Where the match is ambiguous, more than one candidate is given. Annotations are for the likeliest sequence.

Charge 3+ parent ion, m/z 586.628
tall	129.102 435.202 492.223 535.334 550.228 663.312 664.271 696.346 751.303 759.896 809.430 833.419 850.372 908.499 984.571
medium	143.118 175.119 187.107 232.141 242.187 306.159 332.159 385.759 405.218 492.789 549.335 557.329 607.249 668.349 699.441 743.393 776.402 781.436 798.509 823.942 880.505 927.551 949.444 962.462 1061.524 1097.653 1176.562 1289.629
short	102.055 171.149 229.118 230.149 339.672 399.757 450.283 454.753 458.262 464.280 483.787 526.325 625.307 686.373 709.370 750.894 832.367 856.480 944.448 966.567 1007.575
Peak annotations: 175.119 is y1, 232.141 is y2, 492.223 is y4, 607.249 is y5, 664.271 is y6, 751.303 is y7, 850.372 is y8, 949.444 is y9, 625.307 is b5, 696.346 is b6, 809.430 is b7, 405.218 is b7 2+, 908.499 is b8, 454.753 is b8 2+, 1007.575 is b9, 832.367 is y8-H2O, 339.672 is b6-H2O 2+, 668.349 is a6, 781.436 is a7, 880.505 is a8, 187.107 is int. VS, 102.055 is imm E
Putative peptide: RFSFSALVVSGDMEGR (99%)
Modified residues: none
Share of listed intensity explained: 45%
Neutral mass: 1756.862 Da
Probably mixed in: LKTKLDVEGILDEMR/3 at m/z 587.33, with 242.187 is b2, 306.159 is y2, 435.202 is y3, 550.228 is y4, 663.312 is y5, 699.441 is b6, 776.402 is y6, 798.509 is b7, 833.419 is y7, 927.551 is b8, 962.462 is y8, 984.571 is b9, 1061.524 is y9, 1097.653 is b10, 1176.562 is y10

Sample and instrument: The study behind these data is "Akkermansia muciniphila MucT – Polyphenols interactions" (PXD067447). Material from Akkermansia muciniphila ATCC BAA-835 was analysed. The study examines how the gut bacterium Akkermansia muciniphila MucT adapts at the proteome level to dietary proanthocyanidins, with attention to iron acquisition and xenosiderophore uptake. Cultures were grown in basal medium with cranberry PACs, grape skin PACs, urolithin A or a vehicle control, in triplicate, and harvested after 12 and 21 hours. Sample conditions: strain: MucT (ATCC BAA-835); material: cells; medium: basal medium; treatment: vehicle control; time: 12 h. enzyme=trypsin. Instrument: Orbitrap Exploris 480; fragmentation: HCD.